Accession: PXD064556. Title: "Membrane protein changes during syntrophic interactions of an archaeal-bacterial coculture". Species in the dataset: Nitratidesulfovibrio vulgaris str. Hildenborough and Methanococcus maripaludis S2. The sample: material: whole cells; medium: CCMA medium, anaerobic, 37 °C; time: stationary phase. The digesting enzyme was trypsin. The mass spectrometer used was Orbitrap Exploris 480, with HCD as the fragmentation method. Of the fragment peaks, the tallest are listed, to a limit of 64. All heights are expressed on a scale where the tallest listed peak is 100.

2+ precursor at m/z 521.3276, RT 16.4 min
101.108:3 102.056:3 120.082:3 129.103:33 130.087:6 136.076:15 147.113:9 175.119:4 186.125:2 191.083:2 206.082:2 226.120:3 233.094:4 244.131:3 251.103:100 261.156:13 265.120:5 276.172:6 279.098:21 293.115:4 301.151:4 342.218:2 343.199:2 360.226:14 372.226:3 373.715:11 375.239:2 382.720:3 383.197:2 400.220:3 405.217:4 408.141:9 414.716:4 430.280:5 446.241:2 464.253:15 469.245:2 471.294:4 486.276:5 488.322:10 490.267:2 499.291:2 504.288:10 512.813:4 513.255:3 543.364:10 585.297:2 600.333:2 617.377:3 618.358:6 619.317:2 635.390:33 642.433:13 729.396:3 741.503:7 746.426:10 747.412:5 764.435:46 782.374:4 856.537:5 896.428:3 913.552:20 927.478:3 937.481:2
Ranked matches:
1. KGDVVLVVGR: 99%
Modifications: none; Chemical formula: C46H84N14O13; Theoretical neutral mass: 1040.6342 Da; Share of listed intensity explained: 16%; Bonds covered: 7 of 9; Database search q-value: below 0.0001; Protein match: OB domain-containing protein (MMP0120, Q6M0Z8); Organism: Methanococcus maripaludis; Residues whose order the peaks leave open: V7-G9
Ions assigned:
* 175.119 = y1
* 430.280 = y4
* 543.364 = y5
* 642.433 = y6
* 741.503 = y7
* 856.537 = y8
* 913.552 = y9
* 186.125 = b2
* 301.151 = b3
* 400.220 = b4
* 499.291 = b5
* 383.197 = b4-17
* 101.108 = a1
* 372.226 = a4
* 471.294 = a5
* 512.813 = p-17^2+
Looks chimeric with: DYEFKVNK, 2+, precursor 521.77. Ions: y1 147.113, y2 261.156, b2 279.098, y3 360.226, b3 408.141, y4 488.322, y5 635.390, y6 764.435, b6 782.374